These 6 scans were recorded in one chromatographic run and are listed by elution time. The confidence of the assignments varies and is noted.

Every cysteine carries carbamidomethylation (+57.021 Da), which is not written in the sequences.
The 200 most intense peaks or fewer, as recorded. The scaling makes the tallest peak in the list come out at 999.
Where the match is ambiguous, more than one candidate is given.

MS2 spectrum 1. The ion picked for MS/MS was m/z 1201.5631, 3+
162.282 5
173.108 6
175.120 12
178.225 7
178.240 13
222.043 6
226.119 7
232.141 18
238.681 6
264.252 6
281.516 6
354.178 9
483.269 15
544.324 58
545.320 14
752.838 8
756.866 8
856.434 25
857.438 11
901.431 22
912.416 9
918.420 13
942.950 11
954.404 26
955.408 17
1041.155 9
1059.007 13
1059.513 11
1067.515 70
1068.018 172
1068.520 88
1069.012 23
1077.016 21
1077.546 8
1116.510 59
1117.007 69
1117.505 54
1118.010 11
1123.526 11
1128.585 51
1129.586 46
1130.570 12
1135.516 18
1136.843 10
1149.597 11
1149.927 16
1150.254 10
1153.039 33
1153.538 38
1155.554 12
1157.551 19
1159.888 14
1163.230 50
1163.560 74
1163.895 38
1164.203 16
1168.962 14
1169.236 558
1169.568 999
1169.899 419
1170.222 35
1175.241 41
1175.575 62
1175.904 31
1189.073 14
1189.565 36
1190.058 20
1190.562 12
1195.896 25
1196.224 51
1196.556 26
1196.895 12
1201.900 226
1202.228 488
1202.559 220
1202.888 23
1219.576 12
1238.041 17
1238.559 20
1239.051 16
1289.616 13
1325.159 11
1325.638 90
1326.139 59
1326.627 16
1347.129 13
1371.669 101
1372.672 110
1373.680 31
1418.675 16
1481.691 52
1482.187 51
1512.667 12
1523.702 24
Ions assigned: 175.120: y1 +R; 232.141: y2 +G; 544.324: y5 +PSK; 954.404: y9; 1116.510: y21++; 1238.041: y24++ +GAD; 483.269: b5; 1128.585: b12; 1371.669: b15 +GAD; 856.434: y9-H3PO4; 752.838: y14-H2O++; 1067.515: y21-H3PO4++; 1189.073: y24-H3PO4++; 1195.896: precursor-NH3+++; 545.320: int PRPPP; 857.438: y9-H3PO4 M+1; 955.408: y9 M+1; 1068.018: y21-H3PO4++ M+1; 1068.520: y21-H3PO4++ M+2; 1069.012: y21-H3PO4++ M+3; 1117.007: y21++ M+1; 1117.505: y21++ M+2; 1118.010: y21++ M+3; 1129.586: b12 M+1; 1189.565: y24-H3PO4++ M+1; 1190.058: y24-H3PO4++ M+2; 1190.562: y24-H3PO4++ M+3; 1196.224: precursor-NH3+++ M+1; 1196.556: precursor-NH3+++ M+2; 1196.895: precursor-NH3+++ M+3; 1372.672: b15 M+1; 1373.680: b15 M+2
Candidate: ASAPRPPPAPADGADPAPVEESEARPDGEGS[+79.9663]PSKGR
How sure: 0.60

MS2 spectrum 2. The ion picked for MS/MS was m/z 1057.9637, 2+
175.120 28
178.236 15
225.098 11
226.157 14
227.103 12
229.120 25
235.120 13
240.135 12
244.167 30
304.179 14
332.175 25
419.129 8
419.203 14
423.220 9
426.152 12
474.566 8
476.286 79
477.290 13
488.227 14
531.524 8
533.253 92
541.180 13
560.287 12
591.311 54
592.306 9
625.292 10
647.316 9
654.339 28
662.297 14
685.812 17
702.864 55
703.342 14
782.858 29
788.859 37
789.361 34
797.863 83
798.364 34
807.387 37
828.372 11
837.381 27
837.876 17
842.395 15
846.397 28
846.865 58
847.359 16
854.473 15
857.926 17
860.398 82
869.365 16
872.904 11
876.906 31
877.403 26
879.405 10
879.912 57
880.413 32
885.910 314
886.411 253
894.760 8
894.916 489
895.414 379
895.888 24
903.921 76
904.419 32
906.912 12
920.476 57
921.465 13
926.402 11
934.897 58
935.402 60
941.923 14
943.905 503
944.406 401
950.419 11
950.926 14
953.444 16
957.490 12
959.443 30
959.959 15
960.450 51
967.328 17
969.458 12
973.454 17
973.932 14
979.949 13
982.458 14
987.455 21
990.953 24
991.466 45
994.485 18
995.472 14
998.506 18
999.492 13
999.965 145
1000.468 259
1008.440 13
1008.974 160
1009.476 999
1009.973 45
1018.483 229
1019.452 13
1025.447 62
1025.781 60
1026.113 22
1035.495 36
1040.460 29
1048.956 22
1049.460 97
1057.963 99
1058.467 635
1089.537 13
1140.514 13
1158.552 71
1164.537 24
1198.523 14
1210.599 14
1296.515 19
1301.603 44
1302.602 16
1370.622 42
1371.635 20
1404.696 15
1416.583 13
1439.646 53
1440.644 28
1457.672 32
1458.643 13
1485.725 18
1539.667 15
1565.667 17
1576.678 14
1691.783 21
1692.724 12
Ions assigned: 175.120: y1 +R; 476.286: y4 +LST; 591.311: y5 +D; 807.387: y7 +TD; 920.476: y8 +L; 1035.495: y9 +D; 1164.537: y10 +E; 1301.603: y11 +H; 943.905: y16++; 229.120: b2 +VE; 560.287: b5 +PPH; 647.316: b6 +S; 1018.483: y9-NH3; 1370.622: y12-H3PO4; 685.812: y12-H3PO4++; 1457.672: y13-H3PO4; 797.863: y14-H3PO4++; 1691.783: y15-H3PO4; 846.397: y15-H3PO4++; 894.916: y16-H3PO4++; 934.897: y16-H2O++; 959.443: y17-H3PO4++; 1008.974: precursor-H3PO4++; 1048.956: precursor-H2O++; 1057.963: precursor++; 332.175: int PPH; 419.203: int PPHS; 477.290: y4 M+1; 798.364: y14-H3PO4++ M+1; 895.414: y16-H3PO4++ M+1; 935.402: y16-H2O++ M+1; 944.406: y16++ M+1; 1302.602: y11 M+1; 1371.635: y12-H3PO4 M+1
Candidate: VEPPHSS[+79.9663]HEDLTDDLSTR
How sure: 0.90
Close rivals: VEPPHS[+79.9663]SHEDLTDDLSTR [0.05]
The site of the modification is ambiguous.
Precursor mass error: +8.3 ppm; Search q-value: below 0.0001; Order taken from the database: V1-E2, P3-H5, T12-D13, L15-T17

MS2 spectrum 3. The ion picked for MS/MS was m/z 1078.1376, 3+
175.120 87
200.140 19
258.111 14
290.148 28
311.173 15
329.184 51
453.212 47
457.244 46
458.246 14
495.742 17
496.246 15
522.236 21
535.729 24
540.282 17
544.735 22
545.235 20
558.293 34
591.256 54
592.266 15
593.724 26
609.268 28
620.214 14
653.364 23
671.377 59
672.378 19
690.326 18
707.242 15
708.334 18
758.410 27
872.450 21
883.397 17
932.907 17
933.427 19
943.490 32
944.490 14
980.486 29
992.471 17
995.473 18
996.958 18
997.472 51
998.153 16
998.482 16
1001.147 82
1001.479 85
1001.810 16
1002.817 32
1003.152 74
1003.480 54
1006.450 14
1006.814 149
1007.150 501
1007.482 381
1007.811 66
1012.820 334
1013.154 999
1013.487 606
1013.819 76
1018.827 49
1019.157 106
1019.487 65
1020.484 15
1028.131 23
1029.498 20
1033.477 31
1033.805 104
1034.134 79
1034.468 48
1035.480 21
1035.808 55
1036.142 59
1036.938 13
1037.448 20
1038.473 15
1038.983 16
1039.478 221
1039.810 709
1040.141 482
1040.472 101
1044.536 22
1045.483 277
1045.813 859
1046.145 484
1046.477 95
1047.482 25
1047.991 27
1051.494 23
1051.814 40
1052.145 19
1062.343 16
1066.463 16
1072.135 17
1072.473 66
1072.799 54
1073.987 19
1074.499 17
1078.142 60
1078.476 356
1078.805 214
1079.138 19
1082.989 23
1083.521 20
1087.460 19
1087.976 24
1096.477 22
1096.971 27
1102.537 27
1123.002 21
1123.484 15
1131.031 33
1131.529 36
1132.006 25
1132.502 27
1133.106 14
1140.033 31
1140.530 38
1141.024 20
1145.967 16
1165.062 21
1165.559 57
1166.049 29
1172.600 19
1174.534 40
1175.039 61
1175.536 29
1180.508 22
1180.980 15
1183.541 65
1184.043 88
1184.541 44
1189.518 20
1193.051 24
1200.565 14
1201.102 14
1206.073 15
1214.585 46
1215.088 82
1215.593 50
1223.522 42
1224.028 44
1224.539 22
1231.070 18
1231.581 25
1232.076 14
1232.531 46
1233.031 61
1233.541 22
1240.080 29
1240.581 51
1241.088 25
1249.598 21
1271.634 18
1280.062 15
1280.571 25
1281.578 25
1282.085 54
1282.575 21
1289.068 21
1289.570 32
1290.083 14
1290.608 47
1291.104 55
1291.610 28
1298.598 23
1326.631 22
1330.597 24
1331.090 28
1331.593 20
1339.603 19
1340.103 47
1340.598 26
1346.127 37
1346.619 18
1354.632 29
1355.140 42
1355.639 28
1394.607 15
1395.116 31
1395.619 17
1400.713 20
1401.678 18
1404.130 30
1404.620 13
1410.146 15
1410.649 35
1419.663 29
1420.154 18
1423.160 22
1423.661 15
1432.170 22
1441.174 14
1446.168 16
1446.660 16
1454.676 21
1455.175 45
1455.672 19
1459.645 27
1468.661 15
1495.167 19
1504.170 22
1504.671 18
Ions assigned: 175.120: y1 +R; 290.148: y2 +D; 453.212: y3 +Y; 620.214: y4 +S[+79.9663]; 707.242: y5 +S; 593.724: y9++; 1180.980: y22++; 200.140: b2 +KA; 329.184: b3 +E; 457.244: b5 +GA; 558.293: b6 +T; 671.377: b7 +L; 758.410: b8 +S; 872.450: b9 +N; 943.490: b10 +A; 1044.536: b11 +T; 1172.600: b13 +GA; 1400.713: b15 +VE; 522.236: y4-H3PO4; 609.268: y5-H3PO4; 708.334: y6-H3PO4; 544.735: y9-H3PO4++; 1096.477: y21-H3PO4++; 1232.531: y24-H3PO4++; 1289.068: y25-H3PO4++; 1339.603: y26-H3PO4++; 311.173: b3-H2O; 540.282: b6-H2O; 653.364: b7-H2O; 1165.062: b25-H3PO4++; 1298.598: b27-NH3++; 1045.483: precursor-H3PO4+++; 1072.135: precursor-H2O+++; 1072.473: precursor-NH3+++; 1078.142: precursor+++; 458.246: b5 M+1; 545.235: y9-H3PO4++ M+1; 672.378: b7 M+1; 944.490: b10 M+1; 1045.813: precursor-H3PO4+++ M+1; 1046.145: precursor-H3PO4+++ M+2; 1046.477: precursor-H3PO4+++ M+3; 1072.799: precursor-NH3+++ M+1; 1096.971: y21-H3PO4++ M+1; 1165.559: b25-H3PO4++ M+1; 1233.031: y24-H3PO4++ M+1; 1233.541: y24-H3PO4++ M+2; 1289.570: y25-H3PO4++ M+1; 1340.103: y26-H3PO4++ M+1; 1340.598: y26-H3PO4++ M+2
Candidate: KAEGATLSNATGAVESTSQAGDRGS[+79.9663]VSS[+79.9663]YDR
How sure: 0.75
Close rivals: KAEGATLSNATGAVESTSQAGDRGS[+79.9663]VS[+79.9663]SYDR [0.10]
The site of the modification is ambiguous.

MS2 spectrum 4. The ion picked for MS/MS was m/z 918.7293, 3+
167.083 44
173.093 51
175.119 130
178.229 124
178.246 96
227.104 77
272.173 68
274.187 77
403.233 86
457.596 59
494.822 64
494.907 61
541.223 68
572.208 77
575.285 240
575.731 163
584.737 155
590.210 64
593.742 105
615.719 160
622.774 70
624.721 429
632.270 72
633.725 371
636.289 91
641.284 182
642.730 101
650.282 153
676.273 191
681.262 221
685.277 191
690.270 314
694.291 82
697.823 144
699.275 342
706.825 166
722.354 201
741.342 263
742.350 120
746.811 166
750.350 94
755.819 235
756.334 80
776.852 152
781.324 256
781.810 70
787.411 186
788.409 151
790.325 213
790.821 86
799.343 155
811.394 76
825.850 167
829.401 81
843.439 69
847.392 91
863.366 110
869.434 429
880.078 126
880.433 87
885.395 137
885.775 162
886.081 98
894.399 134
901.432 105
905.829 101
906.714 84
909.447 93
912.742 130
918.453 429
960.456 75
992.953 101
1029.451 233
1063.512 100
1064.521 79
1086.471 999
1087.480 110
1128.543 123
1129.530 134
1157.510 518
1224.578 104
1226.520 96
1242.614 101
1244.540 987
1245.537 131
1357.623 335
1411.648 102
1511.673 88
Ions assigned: 175.119: y1 +R; 274.187: y2 +V; 403.233: y3 +E; 575.285: y5 +GD; 722.354: y6 +F; 869.434: y7 +F; 1029.451: y8 +C; 1086.471: y9 +G; 1157.510: y10 +A; 1244.540: y11 +S; 622.774: y11++; 1357.623: y12 +L; 799.343: b7; 642.730: b12++; 699.275: b13++ +L; 755.819: b14++ +L; 863.366: b17++ +SAG; 1226.520: y11-H2O; 694.291: b6-H2O; 781.324: b7-H2O; 590.210: b11-H2O++; 593.742: b12-H3PO4++; 633.725: b12-H2O++; 650.282: b13-H3PO4++; 690.270: b13-H2O++; 706.825: b14-H3PO4++; 746.811: b14-H2O++; 750.350: b15-H3PO4++; 790.325: b15-H2O++; 825.850: b16-H2O++; 894.399: b18-H3PO4++; 790.821: b15-H2O++ M+1; 1087.480: y9 M+1; 1245.537: y11 M+1
Candidate: ESDRSHSGSS[+79.9663]SSLLSAGCFFGDEVR
How sure: 0.15
Close rivals: ES[+79.9663]DRSHSGSSSSLLSAGCFFGDEVR [0.15]; ESDRS[+79.9663]HSGSSSSLLSAGCFFGDEVR [0.15]; ESDRSHSGSSS[+79.9663]SLLSAGCFFGDEVR [0.15]
The site of the modification is ambiguous.

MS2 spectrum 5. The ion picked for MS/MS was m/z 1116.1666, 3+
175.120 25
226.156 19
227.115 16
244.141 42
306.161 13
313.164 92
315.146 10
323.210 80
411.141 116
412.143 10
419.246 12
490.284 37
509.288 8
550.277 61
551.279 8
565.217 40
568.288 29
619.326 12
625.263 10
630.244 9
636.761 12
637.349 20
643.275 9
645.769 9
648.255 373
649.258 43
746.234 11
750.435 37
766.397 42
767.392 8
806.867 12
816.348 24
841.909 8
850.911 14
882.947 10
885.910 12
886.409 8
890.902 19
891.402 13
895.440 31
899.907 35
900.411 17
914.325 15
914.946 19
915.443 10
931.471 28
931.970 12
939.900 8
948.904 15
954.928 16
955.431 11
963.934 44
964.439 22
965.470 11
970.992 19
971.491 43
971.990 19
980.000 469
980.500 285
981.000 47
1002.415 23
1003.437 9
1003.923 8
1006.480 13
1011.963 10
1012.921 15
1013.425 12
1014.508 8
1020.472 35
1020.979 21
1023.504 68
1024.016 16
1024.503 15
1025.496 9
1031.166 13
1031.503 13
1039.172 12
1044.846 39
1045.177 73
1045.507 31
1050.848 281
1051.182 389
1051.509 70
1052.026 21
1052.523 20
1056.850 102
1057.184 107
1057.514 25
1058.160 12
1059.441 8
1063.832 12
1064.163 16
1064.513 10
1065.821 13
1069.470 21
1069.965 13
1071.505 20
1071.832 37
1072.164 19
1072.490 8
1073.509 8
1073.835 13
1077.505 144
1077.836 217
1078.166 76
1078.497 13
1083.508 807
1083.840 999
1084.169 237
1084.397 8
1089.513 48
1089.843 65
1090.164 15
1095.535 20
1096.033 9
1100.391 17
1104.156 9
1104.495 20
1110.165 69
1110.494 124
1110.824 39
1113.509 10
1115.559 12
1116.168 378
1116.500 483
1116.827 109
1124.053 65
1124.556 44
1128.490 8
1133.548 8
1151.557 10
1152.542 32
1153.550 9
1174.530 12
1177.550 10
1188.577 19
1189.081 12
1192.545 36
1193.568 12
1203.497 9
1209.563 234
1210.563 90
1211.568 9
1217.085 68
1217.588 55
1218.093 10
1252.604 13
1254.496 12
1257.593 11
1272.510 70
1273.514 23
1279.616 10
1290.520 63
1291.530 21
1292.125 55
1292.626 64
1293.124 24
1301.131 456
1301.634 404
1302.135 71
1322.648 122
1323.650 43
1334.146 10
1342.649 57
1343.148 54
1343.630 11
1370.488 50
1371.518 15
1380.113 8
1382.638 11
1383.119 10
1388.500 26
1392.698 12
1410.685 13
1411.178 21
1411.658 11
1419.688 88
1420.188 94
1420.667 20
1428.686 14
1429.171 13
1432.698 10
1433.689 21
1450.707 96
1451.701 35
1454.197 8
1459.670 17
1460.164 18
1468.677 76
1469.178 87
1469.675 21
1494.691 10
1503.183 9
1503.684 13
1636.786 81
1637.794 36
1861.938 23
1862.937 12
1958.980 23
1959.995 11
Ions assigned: 175.120: y1 +R; 306.161: y2 +M; 419.246: y3 +L; 490.284: y4 +A; 619.326: y5 +E; 766.397: y6 +F; 895.440: y7 +E; 1023.504: y8 +Q; 1152.542: y9 +E; 1209.563: y10 +G; 1322.648: y11 +I; 1450.707: y12 +Q; 1636.786: y13 +W; 882.947: y14++ +K; 1861.938: y15 +P; 931.471: y15++; 1958.980: y16 +P; 980.000: y16++; 1052.026: y18++ +GS; 1095.535: y19++ +S; 1124.053: y20++ +G; 1188.577: y21++ +E; 1217.085: y22++ +G; 1252.604: y23++ +A; 1301.131: y24++ +P; 1468.677: y27++ +PGT[+79.9663]; 244.141: b2 +SR; 411.141: b3 +S[+79.9663]; 565.217: b5 +PG; 746.234: b6 +T[+79.9663]; 914.325: b8 +PA; 1100.391: b10 +GE; 1388.500: b14; 1012.921: b19++; 1069.470: b20++ +I; 1006.480: y8-NH3; 1192.545: y10-NH3; 1432.698: y12-H2O; 1433.689: y12-NH3; 970.992: y16-H2O++; 971.491: y16-NH3++; 1014.508: y17-H2O++; 1292.125: y24-H2O++; 1342.649: y25-H3PO4++; 1382.638: y25-H2O++; 1383.119: y25-NH3++; 1419.688: y27-H3PO4++; 1459.670: y27-H2O++; 1503.183: y28-H3PO4++; 227.115: b2-NH3; 313.164: b3-H3PO4; 648.255: b6-H3PO4; 816.348: b8-H3PO4; 1002.415: b10-H3PO4; 1059.441: b11-H3PO4; 1203.497: b13-H3PO4; 1290.520: b14-H3PO4; 1370.488: b14-H2O; 645.769: b14-H3PO4++; 806.867: b17-H3PO4++; 899.907: b18-H3PO4++; 963.934: b19-H3PO4++; 1003.923: b19-H2O++; 1020.472: b20-H3PO4++; 1113.509: b22-H3PO4++; 1177.550: b23-H3PO4++; 1380.113: b26-H3PO4++; 1083.508: precursor-H3PO4+++; 1110.165: precursor-H2O+++; 1116.168: precursor+++; 226.156: int PK; 315.146: int WQ; 323.210: int PPK; 509.288: int PPKW; 637.349: int PPKWQ; 750.435: int PPKWQI; 412.143: b3 M+1; 649.258: b6-H3PO4 M+1; 900.411: b18-H3PO4++ M+1; 931.970: y15++ M+1; 964.439: b19-H3PO4++ M+1; 971.990: y16-NH3++ M+1; 980.500: y16++ M+1; 981.000: y16++ M+2; 1013.425: b19++ M+1; 1020.979: b20-H3PO4++ M+1; 1024.503: y8 M+1; 1052.523: y18++ M+1; 1069.965: b20++ M+1; 1083.840: precursor-H3PO4+++ M+1; 1084.169: precursor-H3PO4+++ M+2; 1096.033: y19++ M+1; 1110.494: precursor-H2O+++ M+1; 1110.824: precursor-H2O+++ M+2; 1116.500: precursor+++ M+1; 1116.827: precursor+++ M+2; 1124.556: y20++ M+1; 1153.550: y9 M+1; 1189.081: y21++ M+1; 1210.563: y10 M+1; 1211.568: y10 M+2; 1217.588: y22++ M+1; 1218.093: y22++ M+2; 1291.530: b14-H3PO4 M+1; 1292.626: y24-H2O++ M+1; 1293.124: y24-H2O++ M+2; 1301.634: y24++ M+1; 1302.135: y24++ M+2; 1323.650: y11 M+1; 1343.148: y25-H3PO4++ M+1; 1420.188: y27-H3PO4++ M+1; 1451.701: y12 M+1; 1460.164: y27-H2O++ M+1; 1469.178: y27++ M+1; 1469.675: y27++ M+2; 1503.684: y28-H3PO4++ M+1; 1637.794: y13 M+1; 1862.937: y15 M+1; 1959.995: y16 M+1
Candidate: SRS[+79.9663]PGT[+79.9663]PAGEGSGSPPKWQIGEQEFEALMR
How sure: 0.99
Precursor mass error: +7.6 ppm; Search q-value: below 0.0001; Order taken from the database: S1-R2, P4-G5, G13-S14

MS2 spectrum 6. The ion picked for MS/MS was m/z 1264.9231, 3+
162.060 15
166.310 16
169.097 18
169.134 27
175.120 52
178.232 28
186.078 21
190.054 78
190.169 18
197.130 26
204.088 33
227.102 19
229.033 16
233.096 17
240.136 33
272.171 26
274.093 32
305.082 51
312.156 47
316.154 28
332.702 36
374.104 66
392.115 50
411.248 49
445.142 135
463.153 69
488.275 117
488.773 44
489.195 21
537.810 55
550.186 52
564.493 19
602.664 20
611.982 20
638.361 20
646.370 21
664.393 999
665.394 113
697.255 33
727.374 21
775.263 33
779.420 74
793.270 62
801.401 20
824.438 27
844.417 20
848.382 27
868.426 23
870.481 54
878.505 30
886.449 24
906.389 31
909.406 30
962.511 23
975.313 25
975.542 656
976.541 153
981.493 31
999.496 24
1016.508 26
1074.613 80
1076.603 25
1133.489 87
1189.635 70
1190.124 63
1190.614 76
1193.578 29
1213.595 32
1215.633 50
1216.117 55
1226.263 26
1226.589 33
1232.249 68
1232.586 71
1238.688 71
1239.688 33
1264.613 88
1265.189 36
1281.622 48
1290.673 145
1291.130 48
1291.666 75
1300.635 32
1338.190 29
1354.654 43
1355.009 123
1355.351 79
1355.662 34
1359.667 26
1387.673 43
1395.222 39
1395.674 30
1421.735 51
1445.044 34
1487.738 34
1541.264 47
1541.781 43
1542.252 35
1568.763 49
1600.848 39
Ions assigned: 175.120: y1 +R; 411.248: y3 +VH; 664.393: y6 +PGV; 332.702: y6++; 779.420: y7 +D; 975.542: y9 +PV; 488.275: y9++; 1074.613: y10 +V; 537.810: y10++; 1189.635: y11 +D; 1421.735: y13 +MT; 190.054: b1 +[+42.0106]-M[+15.9949]; 305.082: b2 +D; 392.115: b3 +S; 463.153: b4 +A; 550.186: b5 +S; 793.270: b7 +QD; 1133.489: b10 +INL; 1338.190: y25-H3PO4++; 1395.222: y26-H3PO4++; 374.104: b3-H2O; 445.142: b4-H2O; 775.263: b7-H2O; 162.060: a1; 1232.249: precursor-H3PO4+++; 169.134: int VP-CO; 197.130: int VP; 233.096: int MT; 312.156: int DVP; 316.154: int LSD; 488.773: y9++ M+1; 665.394: y6 M+1; 976.541: y9 M+1; 1232.586: precursor-H3PO4+++ M+1
Candidate: [+42.0106]-M[+15.9949]DSASQDINLNS[+79.9663]PNKGVLSDFMTDVPVDPGVVHR
How sure: 0.55
Close rivals: [+42.0106]-M[+15.9949]DSASQDINLNSPNKGVLS[+79.9663]DFMTDVPVDPGVVHR [0.45]
The site of the modification is ambiguous.

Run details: Taxon: Mus musculus. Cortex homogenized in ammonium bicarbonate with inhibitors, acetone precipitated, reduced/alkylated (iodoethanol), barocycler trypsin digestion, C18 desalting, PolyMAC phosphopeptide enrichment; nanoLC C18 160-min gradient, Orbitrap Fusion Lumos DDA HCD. Sample conditions: strain: C57; material: sensorimotor cortex homogenate; treatment: alpha-synuclein preformed fibrils; time: 3 months post-injection; extract: phosphopeptide enrichment (PolyMAC). The proteins were cleaved with trypsin. These are HCD spectra acquired on Orbitrap Fusion Lumos.